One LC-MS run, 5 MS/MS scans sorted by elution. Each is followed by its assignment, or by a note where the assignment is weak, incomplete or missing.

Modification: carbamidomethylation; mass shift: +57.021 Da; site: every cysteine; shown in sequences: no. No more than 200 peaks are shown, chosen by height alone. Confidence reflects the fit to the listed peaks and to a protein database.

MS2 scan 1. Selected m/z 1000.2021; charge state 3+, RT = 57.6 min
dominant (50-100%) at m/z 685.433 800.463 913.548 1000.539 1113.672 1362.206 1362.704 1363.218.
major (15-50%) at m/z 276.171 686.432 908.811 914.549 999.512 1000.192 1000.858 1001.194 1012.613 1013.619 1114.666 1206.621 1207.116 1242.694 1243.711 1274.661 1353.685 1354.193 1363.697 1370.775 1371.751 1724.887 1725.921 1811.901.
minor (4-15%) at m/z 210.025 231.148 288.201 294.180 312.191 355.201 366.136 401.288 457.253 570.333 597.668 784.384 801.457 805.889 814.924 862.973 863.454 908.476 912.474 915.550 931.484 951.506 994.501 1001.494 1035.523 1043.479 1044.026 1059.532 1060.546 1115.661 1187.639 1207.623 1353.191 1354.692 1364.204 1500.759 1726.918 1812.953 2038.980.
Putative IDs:
1) FKPTLSQQ(+0.98)QKSPEQQETVLDGNLIIR, toss-up
2) FKPTLSQ(+0.98)QQKSPEQQETVLDGNLIIR, toss-up
3) FKPTLSQQQ(+0.98)KSPEQQETVLDGNLIIR, long shot
Matched peaks under the best match: y2 = 288.201; y3 = 401.288; y6 = 685.433; y7 = 800.463; y8 = 913.548; y9 = 1012.613; y10 = 1113.672; y11 = 1242.694; y12 = 1370.775; y15 = 1724.887; y15++ = 862.973; y21++ = 1206.621; y24++ = 1362.206; y24+++ = 908.476; b2 = 276.171; b5++ = 294.180; b8 = 931.484; b9 = 1059.532; b10 = 1187.639; b11 = 1274.661; b12 = 1371.751; b13 = 1500.759; b14++ = 814.924; y24-H2O++ = 1353.191; y24-NH3++ = 1353.685; b4-NH3 = 457.253; b5-NH3 = 570.333; parent+++ = 1000.192; internal PTL = 312.191; y6 M+1 = 686.432; y24+++ M+1 = 908.811; y8 M+1 = 914.549; y8 M+2 = 915.550; y9 M+1 = 1013.619; y10 M+1 = 1114.666; y10 M+2 = 1115.661; y21++ M+1 = 1207.116; y21++ M+2 = 1207.623; y24-NH3++ M+1 = 1354.193; y24-NH3++ M+2 = 1354.692; y24++ M+1 = 1362.704; y24++ M+2 = 1363.218

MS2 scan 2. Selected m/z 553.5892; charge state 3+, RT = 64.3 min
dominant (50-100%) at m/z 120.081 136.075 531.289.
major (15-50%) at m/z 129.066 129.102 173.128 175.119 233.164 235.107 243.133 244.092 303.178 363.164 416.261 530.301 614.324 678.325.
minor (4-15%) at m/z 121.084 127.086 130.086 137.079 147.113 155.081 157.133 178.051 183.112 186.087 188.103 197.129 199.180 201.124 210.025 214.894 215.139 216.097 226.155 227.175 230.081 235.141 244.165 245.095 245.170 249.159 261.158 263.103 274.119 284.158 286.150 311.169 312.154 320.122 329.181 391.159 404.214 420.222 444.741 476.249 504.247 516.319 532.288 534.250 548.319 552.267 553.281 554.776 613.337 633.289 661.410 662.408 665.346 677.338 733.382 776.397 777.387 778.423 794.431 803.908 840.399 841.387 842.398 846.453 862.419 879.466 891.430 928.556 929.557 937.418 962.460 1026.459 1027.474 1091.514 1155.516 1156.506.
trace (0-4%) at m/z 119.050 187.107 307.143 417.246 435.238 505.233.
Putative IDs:
1) AGDFLEANYM(+15.99)N(+0.98)LQR, very likely
Matched peaks: y1 = 175.119; y2 = 303.178; y3 = 416.261; y4 = 531.289; y5 = 678.325; y6 = 841.387; y8 = 1026.459; y9 = 1155.516; b2 = 129.066; b3 = 244.092; b4 = 391.159; b5 = 504.247; b6 = 633.289; y2-NH3 = 286.150; y5-CH4SO = 614.324; y6-CH4SO = 777.387; y7-CH4SO = 891.430; y9-CH4SO = 1091.514; a3 = 216.097; a4 = 363.164; a5 = 476.249; internal AN = 186.087; internal LE-CO = 215.139; internal FL-CO = 233.164; internal DF-CO = 235.107; internal LE = 243.133; internal FL = 261.158; internal DF = 263.103; internal GDF = 320.122; internal DFLE = 505.233; Imm-F = 120.081; Imm-Y = 136.075; Imm-F M+1 = 121.084; Imm-Y M+1 = 137.079; b3 M+1 = 245.095; y4 M+1 = 532.288; y6 M+1 = 842.398

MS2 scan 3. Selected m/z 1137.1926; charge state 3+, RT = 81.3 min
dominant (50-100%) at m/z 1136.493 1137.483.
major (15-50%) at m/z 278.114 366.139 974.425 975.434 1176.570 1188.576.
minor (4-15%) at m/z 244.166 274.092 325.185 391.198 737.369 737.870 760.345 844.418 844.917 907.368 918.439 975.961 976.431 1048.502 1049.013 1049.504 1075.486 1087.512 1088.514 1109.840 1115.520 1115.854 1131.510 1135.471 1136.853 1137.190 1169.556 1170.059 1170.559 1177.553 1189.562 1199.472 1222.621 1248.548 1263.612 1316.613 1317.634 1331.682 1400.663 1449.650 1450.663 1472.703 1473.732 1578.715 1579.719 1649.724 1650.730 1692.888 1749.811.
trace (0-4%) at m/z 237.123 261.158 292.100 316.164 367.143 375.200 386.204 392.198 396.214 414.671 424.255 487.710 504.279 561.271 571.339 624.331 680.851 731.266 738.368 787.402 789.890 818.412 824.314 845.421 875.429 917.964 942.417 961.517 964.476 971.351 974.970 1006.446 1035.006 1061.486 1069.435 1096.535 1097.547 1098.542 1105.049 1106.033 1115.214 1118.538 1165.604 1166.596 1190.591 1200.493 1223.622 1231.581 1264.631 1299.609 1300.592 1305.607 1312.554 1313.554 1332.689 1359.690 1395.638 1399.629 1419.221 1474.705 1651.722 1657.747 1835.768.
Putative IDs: no peptide assigned

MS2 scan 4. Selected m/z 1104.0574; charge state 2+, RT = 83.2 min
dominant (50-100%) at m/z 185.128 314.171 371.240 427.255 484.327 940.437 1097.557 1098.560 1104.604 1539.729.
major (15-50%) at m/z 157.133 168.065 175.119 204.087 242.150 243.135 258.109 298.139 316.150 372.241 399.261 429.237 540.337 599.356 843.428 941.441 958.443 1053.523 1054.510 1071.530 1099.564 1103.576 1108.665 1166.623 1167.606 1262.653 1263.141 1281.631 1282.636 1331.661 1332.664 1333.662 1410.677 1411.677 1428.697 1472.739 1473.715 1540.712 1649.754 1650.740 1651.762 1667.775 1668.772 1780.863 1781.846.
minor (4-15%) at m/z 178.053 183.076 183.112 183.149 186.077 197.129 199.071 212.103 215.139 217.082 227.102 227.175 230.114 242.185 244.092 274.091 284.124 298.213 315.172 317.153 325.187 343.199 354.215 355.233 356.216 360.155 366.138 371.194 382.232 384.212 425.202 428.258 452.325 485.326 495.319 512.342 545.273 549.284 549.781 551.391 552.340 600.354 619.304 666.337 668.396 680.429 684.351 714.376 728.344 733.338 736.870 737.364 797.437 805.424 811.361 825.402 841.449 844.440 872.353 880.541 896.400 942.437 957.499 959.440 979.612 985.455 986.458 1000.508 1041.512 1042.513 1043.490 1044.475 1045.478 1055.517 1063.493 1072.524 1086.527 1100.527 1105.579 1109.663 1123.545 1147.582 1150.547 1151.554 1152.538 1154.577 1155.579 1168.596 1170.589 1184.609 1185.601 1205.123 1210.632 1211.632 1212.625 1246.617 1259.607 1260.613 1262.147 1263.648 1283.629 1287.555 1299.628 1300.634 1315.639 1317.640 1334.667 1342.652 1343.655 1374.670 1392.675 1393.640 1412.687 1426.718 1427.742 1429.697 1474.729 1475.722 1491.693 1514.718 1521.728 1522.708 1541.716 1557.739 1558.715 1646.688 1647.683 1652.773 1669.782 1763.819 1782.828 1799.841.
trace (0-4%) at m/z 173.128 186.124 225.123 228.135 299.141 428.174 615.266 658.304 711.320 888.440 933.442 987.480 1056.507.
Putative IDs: no confident match

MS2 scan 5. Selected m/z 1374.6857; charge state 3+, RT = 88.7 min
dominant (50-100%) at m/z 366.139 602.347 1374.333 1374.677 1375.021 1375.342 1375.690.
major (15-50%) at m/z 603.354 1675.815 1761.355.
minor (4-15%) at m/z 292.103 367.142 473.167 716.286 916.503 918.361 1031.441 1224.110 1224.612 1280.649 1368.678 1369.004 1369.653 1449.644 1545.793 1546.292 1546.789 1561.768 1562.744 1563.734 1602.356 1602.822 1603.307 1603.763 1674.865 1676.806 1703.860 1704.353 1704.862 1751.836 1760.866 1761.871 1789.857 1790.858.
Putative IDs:
1) N(+0.98)NNEKDMALTAFVLISLQEAKDICEEQVNSLPGSITK with an M+1 precursor, very likely
Matched peaks: y6 = 602.347; y9 = 916.503; y14 = 1561.768; y15 = 1674.865; y16 = 1789.857; y28++ = 1545.793; y29++ = 1602.356; y32++ = 1760.866; b4 = 473.167; b6 = 716.286; b8 = 918.361; b9 = 1031.441; b13 = 1449.644; b14 = 1562.744; b15 = 1675.815; b22++ = 1224.110; b23++ = 1280.649; b31-NH3++ = 1751.836; parent-NH3+++ = 1368.678; y6 M+1 = 603.354; b22++ M+1 = 1224.612; parent-NH3+++ M+1 = 1369.004; y28++ M+1 = 1546.292; y28++ M+2 = 1546.789; b14 M+1 = 1563.734; b15 M+1 = 1676.806; y32++ M+1 = 1761.355; y32++ M+2 = 1761.871; y16 M+1 = 1790.858

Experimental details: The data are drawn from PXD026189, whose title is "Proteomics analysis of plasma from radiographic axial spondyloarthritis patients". The sample was obtained from Homo sapiens. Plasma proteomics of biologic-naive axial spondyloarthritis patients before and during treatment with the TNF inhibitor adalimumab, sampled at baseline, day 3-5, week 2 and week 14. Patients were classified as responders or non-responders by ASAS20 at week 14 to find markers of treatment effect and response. Conditions of this sample: material: depleted plasma; treatment: adalimumab; clinical group: axial spondyloarthritis, responder. Digestion protease: trypsin. Acquired on Q Exactive HF.